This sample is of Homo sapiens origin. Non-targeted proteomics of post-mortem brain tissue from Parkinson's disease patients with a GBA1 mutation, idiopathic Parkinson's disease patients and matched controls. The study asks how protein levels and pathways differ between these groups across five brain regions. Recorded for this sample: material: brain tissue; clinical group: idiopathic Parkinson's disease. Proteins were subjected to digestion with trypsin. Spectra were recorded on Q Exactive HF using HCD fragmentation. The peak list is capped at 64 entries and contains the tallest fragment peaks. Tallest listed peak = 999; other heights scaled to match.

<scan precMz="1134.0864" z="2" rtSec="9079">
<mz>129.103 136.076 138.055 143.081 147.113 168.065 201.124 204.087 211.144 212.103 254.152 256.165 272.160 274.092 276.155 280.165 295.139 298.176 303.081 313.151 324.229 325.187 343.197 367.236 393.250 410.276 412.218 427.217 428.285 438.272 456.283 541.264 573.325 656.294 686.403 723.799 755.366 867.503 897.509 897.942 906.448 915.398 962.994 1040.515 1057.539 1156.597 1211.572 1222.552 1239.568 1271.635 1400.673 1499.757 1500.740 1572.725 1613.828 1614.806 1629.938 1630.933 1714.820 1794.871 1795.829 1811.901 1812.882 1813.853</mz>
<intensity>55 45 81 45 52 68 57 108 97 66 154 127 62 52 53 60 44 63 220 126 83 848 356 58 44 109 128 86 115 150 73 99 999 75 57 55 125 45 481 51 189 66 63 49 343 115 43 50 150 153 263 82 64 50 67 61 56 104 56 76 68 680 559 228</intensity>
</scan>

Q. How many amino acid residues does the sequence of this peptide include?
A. A total of 21 residues.

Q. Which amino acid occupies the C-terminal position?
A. Lysine, i.e. K.

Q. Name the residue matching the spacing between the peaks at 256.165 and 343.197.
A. For a gap of 87.032, the match is serine (S), with residue mass 87.032.

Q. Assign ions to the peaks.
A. 147.113 y_1 +K, 276.155 y_2 +E, 573.325 y_5 +PSL, 686.403 y_6 +I, 897.509 y_8 +PN, 1057.539 y_9 +C(cam), 1156.597 y_10 +V, 1271.635 y_11 +D, 1400.673 y_12 +E, 1499.757 y_13 +V, 1714.820 y_15 +TN, 1811.901 y_16 +P, 906.448 y_16++, 962.994 y_17++ +L, 143.081 b_2 +AA, 256.165 b_3 +L, 343.197 b_4 +S, 456.283 b_5 +L, 867.503 b_9, 129.103 y_1-H2O, 1040.515 y_9-NH3, 1794.871 y_16-NH3, 897.942 y_16-NH3++, 325.187 b_4-H2O, 438.272 b_5-H2O, 428.285 a_5, 201.124 int(LS), 211.144 int(LP), 212.103 int(PN), 254.152 int(ALS-H2O), 272.160 int(ALS), 280.165 int(SLP-H2O), 295.139 int(PTN-H2O), 298.176 int(SLP), 313.151 int(PTN), 412.218 int(PTNV), 427.217 int(PSLE), 541.264 int(PTNVE), 656.294 int(PTNVED)

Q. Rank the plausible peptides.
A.
1. AALSLPTNVEDVC(cam)PNIPSLEK, probability 0.99